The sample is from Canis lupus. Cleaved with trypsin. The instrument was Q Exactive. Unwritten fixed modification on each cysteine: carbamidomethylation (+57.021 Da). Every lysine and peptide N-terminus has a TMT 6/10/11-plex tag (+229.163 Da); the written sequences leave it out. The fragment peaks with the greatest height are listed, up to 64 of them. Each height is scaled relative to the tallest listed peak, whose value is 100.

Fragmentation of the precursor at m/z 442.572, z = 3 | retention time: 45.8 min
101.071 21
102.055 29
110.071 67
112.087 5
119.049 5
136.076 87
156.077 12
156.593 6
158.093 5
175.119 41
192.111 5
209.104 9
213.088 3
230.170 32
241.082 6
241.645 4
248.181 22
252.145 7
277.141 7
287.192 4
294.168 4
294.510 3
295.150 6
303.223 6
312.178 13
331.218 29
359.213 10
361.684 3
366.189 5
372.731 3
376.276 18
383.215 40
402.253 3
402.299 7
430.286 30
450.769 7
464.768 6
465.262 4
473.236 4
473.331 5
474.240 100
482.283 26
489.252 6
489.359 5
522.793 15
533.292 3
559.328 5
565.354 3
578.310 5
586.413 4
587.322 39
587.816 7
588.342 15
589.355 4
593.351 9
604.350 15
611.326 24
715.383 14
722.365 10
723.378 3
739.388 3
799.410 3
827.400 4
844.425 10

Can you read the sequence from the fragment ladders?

The neutral mass is 1324.694 Da for the 3+ precursor at m/z 442.572.

Reading from the C-terminal end, the y series starts at water plus a proton (19.018):
y1 175.119: +156.101 = R
y2 312.178: +137.059 = H
y3 383.215: +71.037 = A
y4 482.283: +99.068 = V
y5 611.326: +129.043 = E
y6 739.388: +128.062 = Q
Intact peptide (MH+) less the final y ion: 586.31 = residues left unassigned

Beginning at a proton (1.007), read the b ions from the N-terminus:
b1 359.213: +358.206 = E with the terminal +229.16
b2 474.240: +115.027 = D
b3 587.322: +113.082 = L/I
b4 715.383: +128.061 = Q
b5 844.425: +129.042 = E

EDLQEVAHR is the matched peptide, and its calculated mass is 1324.694 Da. Note that the steps do not separate L from I.

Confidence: firm
Interpreted peaks:
  101.071 imm(Q)
  102.055 imm(E)
  110.071 imm(H)
  112.087 imm(R-NH3)
  156.593 y2^2+
  158.093 y1-NH3
  175.119 y1
  192.111 y3^2+
  209.104 internal AH
  230.170 intact tag
  241.645 y4^2+
  294.168 y2-H2O
  295.150 y2-NH3
  312.178 y2
  331.218 a1
  359.213 b1
  361.684 y6-NH3^2+
  366.189 y3-NH3
  383.215 y3
  465.262 y4-NH3
  474.240 b2
  482.283 y4
  559.328 a3
  587.322 b3
  611.326 y5
  715.383 b4
  722.365 y6-NH3
  739.388 y6
  827.400 b5-NH3
  844.425 b5